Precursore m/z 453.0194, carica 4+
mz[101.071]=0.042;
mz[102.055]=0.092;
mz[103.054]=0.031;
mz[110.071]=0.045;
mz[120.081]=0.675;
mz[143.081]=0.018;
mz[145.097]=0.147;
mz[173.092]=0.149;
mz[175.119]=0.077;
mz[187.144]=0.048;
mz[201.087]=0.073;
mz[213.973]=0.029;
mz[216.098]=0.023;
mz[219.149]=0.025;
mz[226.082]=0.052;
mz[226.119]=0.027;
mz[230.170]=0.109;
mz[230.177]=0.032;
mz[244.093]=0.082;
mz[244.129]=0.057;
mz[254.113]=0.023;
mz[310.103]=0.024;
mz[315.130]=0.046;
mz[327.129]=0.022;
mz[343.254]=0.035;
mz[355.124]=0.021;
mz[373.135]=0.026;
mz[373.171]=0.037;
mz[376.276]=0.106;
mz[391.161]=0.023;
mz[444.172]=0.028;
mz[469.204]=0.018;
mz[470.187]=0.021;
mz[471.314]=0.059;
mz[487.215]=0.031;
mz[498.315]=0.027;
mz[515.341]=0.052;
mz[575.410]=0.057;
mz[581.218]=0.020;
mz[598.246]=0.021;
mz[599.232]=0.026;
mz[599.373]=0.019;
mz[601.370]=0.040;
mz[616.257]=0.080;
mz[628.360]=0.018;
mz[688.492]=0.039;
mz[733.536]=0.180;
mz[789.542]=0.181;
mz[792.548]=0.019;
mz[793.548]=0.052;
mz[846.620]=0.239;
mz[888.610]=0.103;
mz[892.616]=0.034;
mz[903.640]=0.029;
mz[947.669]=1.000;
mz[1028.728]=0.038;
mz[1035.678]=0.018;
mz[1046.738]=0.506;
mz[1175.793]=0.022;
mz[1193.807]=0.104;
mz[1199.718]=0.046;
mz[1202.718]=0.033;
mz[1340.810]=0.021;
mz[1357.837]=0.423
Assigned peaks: imm(E) at 102.055; imm(F) at 120.081; AA internal at 143.081; a2 at 145.097; b2 at 173.092; AE internal at 201.087; EN-CO internal at 216.098; EN-H2O internal at 226.082; b3-H2O at 226.119; intact tag at 230.170; EN internal at 244.093; b3 at 244.129; AEN internal at 315.130; ENE-H2O internal at 355.124; ENE internal at 373.135; b4 at 373.171; y1 at 376.276; NEF internal at 391.161; AENE internal at 444.172; b5-H2O at 469.204; b5-NH3 at 470.187; b5 at 487.215; b6-H2O at 598.246; b6-NH3 at 599.232; b6 at 616.257; y2 at 733.536; y3 at 846.620; y4 at 947.669; y5-H2O at 1028.728; y5 at 1046.738; y6-H2O at 1175.793; y6 at 1193.807
Possible sequences: {"TAAENEFVTLK[TMT6plex]K[TMT6plex]": 0.99}
Modifications: a TMT 6/10/11-plex tag on K11 and a TMT 6/10/11-plex tag on K12; Formula: C76[13C]8H139N17[15N]2O24; Theoretical neutral mass: 1808.0449 Da; Error: +2.0 ppm; Matched intensity: 70%; Bond coverage: 10 of 11; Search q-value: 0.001; Residues the ladder does not order: T1-A2

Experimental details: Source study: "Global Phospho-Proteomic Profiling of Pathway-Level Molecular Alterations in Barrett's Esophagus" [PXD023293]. Species sampled: Homo sapiens. Sample conditions: material: esophageal biopsy; multiplexed: Barrett's esophagus, paired adjacent normal and non-Barrett's control biopsies. Protein digestion was performed with trypsin. Instrument used: Q Exactive HF-X. The software merged each recognised isotope cluster into one peak at charge 1.